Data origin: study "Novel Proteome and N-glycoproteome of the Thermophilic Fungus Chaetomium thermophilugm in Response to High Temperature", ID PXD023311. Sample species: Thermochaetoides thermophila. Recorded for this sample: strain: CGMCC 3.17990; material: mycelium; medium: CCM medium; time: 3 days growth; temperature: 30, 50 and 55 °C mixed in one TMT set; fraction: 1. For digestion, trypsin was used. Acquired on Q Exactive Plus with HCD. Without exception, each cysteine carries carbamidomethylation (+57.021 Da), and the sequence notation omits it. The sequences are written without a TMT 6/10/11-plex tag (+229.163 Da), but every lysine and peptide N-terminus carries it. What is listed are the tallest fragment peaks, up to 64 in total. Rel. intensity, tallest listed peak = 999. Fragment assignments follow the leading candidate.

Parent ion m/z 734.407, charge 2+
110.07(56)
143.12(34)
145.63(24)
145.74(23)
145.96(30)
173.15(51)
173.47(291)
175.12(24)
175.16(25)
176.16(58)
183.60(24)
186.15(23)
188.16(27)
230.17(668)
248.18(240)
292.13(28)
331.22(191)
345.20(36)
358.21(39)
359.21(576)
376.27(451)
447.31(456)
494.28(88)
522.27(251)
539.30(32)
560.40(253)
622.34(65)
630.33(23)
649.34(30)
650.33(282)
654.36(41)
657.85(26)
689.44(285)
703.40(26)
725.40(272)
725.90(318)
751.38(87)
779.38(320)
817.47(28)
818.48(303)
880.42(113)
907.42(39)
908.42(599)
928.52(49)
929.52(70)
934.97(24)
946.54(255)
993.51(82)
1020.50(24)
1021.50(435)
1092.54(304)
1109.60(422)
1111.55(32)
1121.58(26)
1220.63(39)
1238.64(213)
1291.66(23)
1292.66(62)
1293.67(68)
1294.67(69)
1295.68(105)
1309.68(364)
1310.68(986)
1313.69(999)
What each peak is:
| m/z | ion |
|---|---|
| 230.17 | intact tag |
| 908.42 | b5 |
| 359.21 | b1 |
| 447.31 | y2 |
| 376.27 | y1 |
| 1021.50 | b6 |
| 1109.60 | y7 |
| 779.38 | b4 |
| 725.90 | p-NH3++ |
| 1092.54 | b7 |
| 818.48 | y5 |
| 689.44 | y4 |
| 650.33 | b3 |
| 725.40 | p-H2O++ |
| 946.54 | y6 |
| 560.40 | y3 |
| 522.27 | b2 |
| 331.22 | a1 |
| 880.42 | a5 |
| 494.28 | a2 |
| 751.38 | a4 |
| 993.51 | a6 |
| 929.52 | y6-NH3 |
| 622.34 | a3 |
| 928.52 | y6-H2O |
| 292.13 | int(YQ) |
Proposed sequence: EYQEEIAK, firm, 99%
Molecular formula: C60[13C]8H108N12[15N]2O21 | Calculated monoisotopic mass: 1466.8023 Da | Cleavages seen: 7 of 7 | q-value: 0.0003 | From protein: threonine--tRNA ligase (CTHT_0048800, G0SB41) | Protein's organism: Chaetomium thermophilum